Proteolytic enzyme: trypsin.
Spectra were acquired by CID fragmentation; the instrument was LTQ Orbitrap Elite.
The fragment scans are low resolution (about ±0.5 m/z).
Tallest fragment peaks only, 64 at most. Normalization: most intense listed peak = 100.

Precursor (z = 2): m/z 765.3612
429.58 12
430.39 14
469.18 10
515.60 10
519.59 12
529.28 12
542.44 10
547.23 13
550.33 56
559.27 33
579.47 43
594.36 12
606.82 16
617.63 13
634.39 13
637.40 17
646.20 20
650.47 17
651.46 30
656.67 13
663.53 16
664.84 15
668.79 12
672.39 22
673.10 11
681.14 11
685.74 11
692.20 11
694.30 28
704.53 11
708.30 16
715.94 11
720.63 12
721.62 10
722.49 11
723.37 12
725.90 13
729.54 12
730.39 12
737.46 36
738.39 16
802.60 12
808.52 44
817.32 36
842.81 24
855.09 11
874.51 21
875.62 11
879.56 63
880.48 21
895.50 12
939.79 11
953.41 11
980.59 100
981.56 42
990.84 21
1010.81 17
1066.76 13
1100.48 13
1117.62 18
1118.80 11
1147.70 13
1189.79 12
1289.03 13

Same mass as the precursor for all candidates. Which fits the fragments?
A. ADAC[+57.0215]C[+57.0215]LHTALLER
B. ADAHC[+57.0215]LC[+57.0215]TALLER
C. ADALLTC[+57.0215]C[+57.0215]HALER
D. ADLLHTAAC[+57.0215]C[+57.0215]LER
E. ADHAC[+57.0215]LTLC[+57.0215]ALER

Pick D, ADLLHTAAC[+57.0215]C[+57.0215]LER. Looking at matched b and y ions, we get 2 for A, 2 for B, 2 for C, 12 for D and 2 for E.

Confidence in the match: almost certain
Ions assigned: y5 at 737.46; y6 +A at 808.52; y7 +A at 879.56; y8 +T at 980.59; y9 +H at 1117.62; y9²⁺ at 559.27; b5 at 550.33; b6 +T at 651.46; b7 +A at 722.49; b7-H2O at 704.53; y5 M+1 at 738.39; y7 M+1 at 880.48; y8 M+1 at 981.56; y9 M+1 at 1118.80